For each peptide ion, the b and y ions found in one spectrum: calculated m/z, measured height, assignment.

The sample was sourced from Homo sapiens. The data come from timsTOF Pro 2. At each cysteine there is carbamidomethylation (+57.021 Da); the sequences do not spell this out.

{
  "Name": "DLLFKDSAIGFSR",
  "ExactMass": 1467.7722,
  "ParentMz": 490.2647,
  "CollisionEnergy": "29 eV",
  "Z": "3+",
  "peak_list": [[229.118, 100, "b_2"], [342.202, 68, "b_3"], [490.762, 55, "y_9^2"], [564.296, 59, "y_10^2"], [579.325, 80, "y_5"], [617.366, 79, "b_5"], [620.838, 66, "y_11^2"], [650.362, 37, "y_6"], [677.380, 67, "y_12^2"], [732.393, 54, "b_6"], [737.394, 62, "y_7"], [852.421, 31, "y_8"], [890.462, 38, "b_8"], [980.516, 37, "y_9"], [1127.584, 27, "y_10"]]
}

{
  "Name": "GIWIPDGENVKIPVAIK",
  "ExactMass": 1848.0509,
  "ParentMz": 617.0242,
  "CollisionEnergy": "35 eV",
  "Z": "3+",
  "peak_list": [[260.197, 16, "y_2"], [331.234, 18, "y_3"], [357.192, 15, "b_3"], [470.276, 16, "b_4"], [491.326, 28, "y_9^2"], [527.355, 30, "y_5"], [584.358, 9, "y_11^2"], [640.439, 9, "y_6"], [641.872, 18, "y_12^2"], [690.398, 100, "y_13^2"], [739.377, 22, "b_7"], [746.940, 26, "y_14^2"], [768.534, 18, "y_7"], [839.980, 20, "y_15^2"], [867.603, 15, "y_8"], [981.646, 10, "y_9"], [1167.710, 7, "y_11"], [1282.737, 18, "y_12"], [1379.789, 10, "y_13"]]
}

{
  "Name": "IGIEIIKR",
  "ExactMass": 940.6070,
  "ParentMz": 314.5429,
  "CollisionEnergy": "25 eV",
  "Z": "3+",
  "peak_list": [[303.214, 5, "y_2"], [329.716, 3, "y_5^2"], [386.258, 3, "y_6^2"], [413.239, 4, "b_4"], [414.769, 7, "y_7^2"], [416.298, 37, "y_3"], [526.324, 2, "b_5"], [529.382, 40, "y_4"], [658.425, 100, "y_5"], [771.509, 1, "y_6"]]
}

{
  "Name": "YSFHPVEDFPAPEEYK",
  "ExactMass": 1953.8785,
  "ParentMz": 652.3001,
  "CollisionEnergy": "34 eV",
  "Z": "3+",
  "peak_list": [[310.176, 38, "y_2"], [417.206, 30, "y_7^2"], [439.219, 31, "y_3"], [488.214, 46, "b_8^2"], [535.230, 46, "b_4"], [548.253, 25, "y_9^2"], [561.748, 26, "b_9^2"], [568.261, 22, "y_4"], [632.283, 27, "b_5"], [665.314, 100, "y_5"], [731.351, 21, "b_6"], [736.351, 57, "y_6"], [833.404, 48, "y_7"], [896.415, 44, "y_15^2"], [975.421, 24, "b_8"], [1095.499, 17, "y_9"], [1122.489, 12, "b_9"], [1290.579, 18, "b_11"]]
}

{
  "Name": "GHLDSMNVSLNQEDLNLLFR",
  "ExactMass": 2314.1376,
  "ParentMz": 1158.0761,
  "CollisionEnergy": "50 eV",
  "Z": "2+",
  "peak_list": [[423.199, 37, "b_4"], [435.271, 94, "y_3"], [755.314, 61, "b_7"], [775.482, 100, "y_6"], [854.383, 53, "b_8"], [890.509, 20, "y_7"], [1019.552, 31, "y_8"], [1054.499, 62, "b_10"], [1147.611, 57, "y_9"], [1168.542, 97, "b_11"], [1296.600, 35, "b_12"]]
}

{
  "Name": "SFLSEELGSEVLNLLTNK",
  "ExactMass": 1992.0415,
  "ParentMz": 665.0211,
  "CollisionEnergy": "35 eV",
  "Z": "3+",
  "peak_list": [[362.203, 52, "y_3"], [564.266, 25, "b_5"], [588.372, 59, "y_5"], [693.309, 100, "b_6"], [702.414, 63, "y_6"], [806.393, 27, "b_7"], [815.499, 54, "y_7"], [914.567, 26, "y_8"], [1043.609, 17, "y_9"], [1130.642, 31, "y_10"], [1178.558, 5, "b_11"], [1187.663, 31, "y_11"], [1291.642, 34, "b_12"]]
}

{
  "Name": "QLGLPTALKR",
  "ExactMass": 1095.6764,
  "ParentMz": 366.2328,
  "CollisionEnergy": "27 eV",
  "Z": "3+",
  "peak_list": [[303.214, 32, "y_2"], [343.221, 24, "y_6^2"], [412.255, 22, "b_4"], [416.298, 33, "y_3"], [487.335, 100, "y_4"], [588.383, 93, "y_5"], [685.436, 98, "y_6"], [798.520, 27, "y_7"], [855.541, 23, "y_8"]]
}

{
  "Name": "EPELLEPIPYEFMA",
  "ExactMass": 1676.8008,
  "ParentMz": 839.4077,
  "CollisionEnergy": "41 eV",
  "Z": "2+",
  "peak_list": [[356.145, 38, "b_3"], [368.164, 42, "y_3"], [469.229, 40, "b_4"], [497.206, 26, "y_4"], [582.313, 59, "b_5"], [660.270, 43, "y_5"], [711.356, 66, "b_6"], [757.323, 69, "y_6"], [808.409, 48, "b_7"], [921.493, 100, "b_8"], [967.459, 22, "y_8"], [1096.502, 26, "y_9"], [1181.609, 19, "b_10"], [1310.651, 38, "b_11"], [1457.720, 35, "b_12"]]
}

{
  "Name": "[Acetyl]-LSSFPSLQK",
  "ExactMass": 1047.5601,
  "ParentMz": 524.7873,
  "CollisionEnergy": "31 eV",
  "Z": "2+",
  "peak_list": [[275.171, 34, "y_2"], [330.166, 13, "b_3"], [388.255, 23, "y_3"], [475.287, 100, "y_4"], [477.234, 53, "b_4"], [574.287, 13, "b_5"], [661.319, 46, "b_6"], [774.403, 17, "b_7"], [902.462, 23, "b_8"]]
}

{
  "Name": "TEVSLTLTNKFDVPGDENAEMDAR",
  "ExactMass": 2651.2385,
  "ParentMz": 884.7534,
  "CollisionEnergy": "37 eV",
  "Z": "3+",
  "peak_list": [[231.098, 11, "b_2"], [246.156, 7, "y_2"], [330.166, 9, "b_3"], [361.183, 5, "y_3"], [417.198, 8, "b_4"], [492.223, 6, "y_4"], [530.282, 7, "b_5"], [544.303, 10, "b_10^2"], [602.749, 100, "y_11^2"], [621.266, 6, "y_5"], [631.330, 7, "b_6"], [652.283, 9, "y_12^2"], [675.351, 23, "b_12^2"], [692.303, 4, "y_6"], [724.885, 15, "b_13^2"], [744.414, 2, "b_7"], [773.412, 10, "b_14^2"], [783.330, 7, "y_14^2"], [801.922, 6, "b_15^2"], [806.346, 6, "y_7"], [845.461, 7, "b_8"], [847.378, 8, "y_15^2"], [859.436, 12, "b_16^2"], [904.399, 2, "y_16^2"], [923.957, 7, "b_17^2"], [935.389, 7, "y_8"], [954.923, 15, "y_17^2"], [959.504, 4, "b_9"], [980.979, 4, "b_18^2"], [1011.465, 8, "y_18^2"], [1016.497, 11, "b_19^2"], [1050.416, 5, "y_9"], [1061.989, 15, "y_19^2"], [1081.018, 5, "b_20^2"], [1087.599, 4, "b_10"], [1107.437, 7, "y_10"], [1118.531, 10, "y_20^2"], [1162.047, 7, "y_21^2"], [1204.490, 12, "y_11"], [1211.581, 7, "y_22^2"], [1303.558, 2, "y_12"], [1349.695, 4, "b_12"], [1418.585, 3, "y_13"], [1448.763, 12, "b_13"]]
}

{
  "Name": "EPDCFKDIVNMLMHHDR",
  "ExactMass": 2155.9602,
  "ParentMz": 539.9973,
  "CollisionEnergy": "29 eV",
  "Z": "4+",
  "peak_list": [[348.156, 54, "y_5^2"], [404.698, 46, "y_6^2"], [427.205, 68, "y_3"], [470.218, 64, "y_7^2"], [527.240, 100, "y_8^2"], [564.264, 39, "y_4"], [576.774, 37, "y_9^2"], [633.316, 38, "y_10^2"], [690.829, 46, "y_11^2"], [695.304, 46, "y_5"], [777.324, 4, "b_6"], [808.388, 41, "y_6"], [939.429, 39, "y_7"], [1053.472, 20, "y_8"], [1152.540, 30, "y_9"], [1218.546, 27, "b_10"]]
}

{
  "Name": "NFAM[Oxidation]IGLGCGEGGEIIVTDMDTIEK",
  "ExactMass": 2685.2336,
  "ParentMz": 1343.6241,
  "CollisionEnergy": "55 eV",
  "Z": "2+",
  "peak_list": [[276.155, 77, "y_2"], [333.156, 39, "b_3"], [480.191, 65, "b_4"], [490.287, 67, "y_4"], [593.275, 44, "b_5"], [650.297, 46, "b_6"], [736.355, 44, "y_6"], [763.381, 99, "b_7"], [851.382, 40, "y_7"], [952.429, 81, "y_8"], [980.433, 100, "b_9"], [1051.498, 61, "y_9"], [1164.582, 45, "y_10"], [1166.497, 86, "b_11"], [1223.518, 60, "b_12"], [1409.582, 58, "b_14"], [1522.667, 61, "b_15"], [1635.750, 43, "b_16"], [1649.794, 33, "y_15"]]
}